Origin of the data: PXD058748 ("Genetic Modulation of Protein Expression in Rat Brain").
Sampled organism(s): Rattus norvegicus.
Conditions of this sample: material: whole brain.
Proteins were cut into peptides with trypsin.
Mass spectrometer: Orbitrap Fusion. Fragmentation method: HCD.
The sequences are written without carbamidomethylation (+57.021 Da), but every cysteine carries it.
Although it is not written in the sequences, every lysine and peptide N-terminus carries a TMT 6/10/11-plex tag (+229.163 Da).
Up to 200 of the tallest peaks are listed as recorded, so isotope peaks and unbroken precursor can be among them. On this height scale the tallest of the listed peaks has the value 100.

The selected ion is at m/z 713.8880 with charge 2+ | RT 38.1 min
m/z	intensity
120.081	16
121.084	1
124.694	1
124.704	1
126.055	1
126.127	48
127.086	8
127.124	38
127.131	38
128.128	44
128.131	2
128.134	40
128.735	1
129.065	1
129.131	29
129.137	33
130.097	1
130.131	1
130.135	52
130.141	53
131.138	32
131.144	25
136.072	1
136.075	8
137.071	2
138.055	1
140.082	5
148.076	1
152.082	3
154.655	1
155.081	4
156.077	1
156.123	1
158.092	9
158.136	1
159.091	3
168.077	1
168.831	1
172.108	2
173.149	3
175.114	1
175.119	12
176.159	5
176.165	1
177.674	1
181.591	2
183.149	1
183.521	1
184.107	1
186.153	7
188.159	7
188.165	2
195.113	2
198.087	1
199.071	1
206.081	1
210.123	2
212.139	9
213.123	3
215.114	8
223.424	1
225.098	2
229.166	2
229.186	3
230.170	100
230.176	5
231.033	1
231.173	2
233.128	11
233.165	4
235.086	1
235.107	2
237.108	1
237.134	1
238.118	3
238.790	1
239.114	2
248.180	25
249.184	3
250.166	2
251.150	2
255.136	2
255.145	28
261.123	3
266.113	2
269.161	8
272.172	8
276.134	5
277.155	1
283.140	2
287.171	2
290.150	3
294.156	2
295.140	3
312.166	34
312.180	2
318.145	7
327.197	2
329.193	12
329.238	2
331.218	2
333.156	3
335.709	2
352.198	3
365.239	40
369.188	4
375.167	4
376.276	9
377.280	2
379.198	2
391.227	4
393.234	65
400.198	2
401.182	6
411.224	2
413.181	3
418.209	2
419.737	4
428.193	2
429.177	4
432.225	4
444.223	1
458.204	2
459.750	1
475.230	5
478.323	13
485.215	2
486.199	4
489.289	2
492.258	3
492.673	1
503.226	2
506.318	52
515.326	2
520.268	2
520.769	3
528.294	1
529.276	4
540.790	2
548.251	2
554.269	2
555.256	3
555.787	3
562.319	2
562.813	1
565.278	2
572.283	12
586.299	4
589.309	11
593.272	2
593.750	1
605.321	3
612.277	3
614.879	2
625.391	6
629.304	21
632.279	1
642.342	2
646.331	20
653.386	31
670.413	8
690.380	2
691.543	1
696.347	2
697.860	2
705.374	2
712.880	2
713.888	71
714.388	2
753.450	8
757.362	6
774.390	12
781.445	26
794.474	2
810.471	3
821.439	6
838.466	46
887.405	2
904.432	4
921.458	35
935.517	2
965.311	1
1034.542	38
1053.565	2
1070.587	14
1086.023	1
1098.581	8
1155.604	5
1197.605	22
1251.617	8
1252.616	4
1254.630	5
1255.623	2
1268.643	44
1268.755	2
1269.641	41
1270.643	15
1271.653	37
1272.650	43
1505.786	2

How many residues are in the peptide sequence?
Its length is 10 residues.

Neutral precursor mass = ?
Neutral mass = 2 × (m/z − 1.00728) = 1425.761 Da.

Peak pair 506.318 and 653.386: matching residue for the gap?
It works out to 147.068, which fits phenylalanine (F) (residue mass 147.068).

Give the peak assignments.
175.119,y1
272.172,y2
329.193,y3
492.258,y4
589.309,y5
646.331,y6
774.390,y7
921.458,y8
1034.542,y9
393.234,b1
506.318,b2
653.386,b3
781.445,b4
838.466,b5
935.517,b6
1098.581,b7
1155.604,b8
158.092,y1-17
255.145,y2-17
312.166,y3-17
475.230,y4-17
572.283,y5-17
629.304,y6-17
757.362,y7-17
904.432,y8-17
821.439,b5-17
365.239,a1
478.323,a2
625.391,a3
753.450,a4
810.471,a5
1070.587,a7
705.374,parent-17^2+
713.888,parent^2+
127.086,int GP-28
155.081,int GP
233.128,int PY-28
261.123,int PY
276.134,int FQ
283.140,int QGP
318.145,int GPY
333.156,int FQG
375.167,int GPYG
120.081,imm. F
136.075,imm. Y
230.170,tag ion
126.127,reporter ion
127.124,reporter ion
127.131,reporter ion
128.128,reporter ion
128.131,reporter ion
128.134,reporter ion
129.131,reporter ion
129.137,reporter ion
130.131,reporter ion
130.135,reporter ion
130.141,reporter ion
131.138,reporter ion
131.144,reporter ion
121.084,imm. F iso1
231.173,tag ion iso1
714.388,parent^2+ iso1

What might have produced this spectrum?
YIFQGPYGPR
Certainty: 99%

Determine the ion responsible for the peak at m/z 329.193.
m/z 329.193 is identified as y3, representing the last 3 residues (GPR), charge 1+.

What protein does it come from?
Huntingtin-associated protein 1 (Hap1, P54256), residues 81 to 90.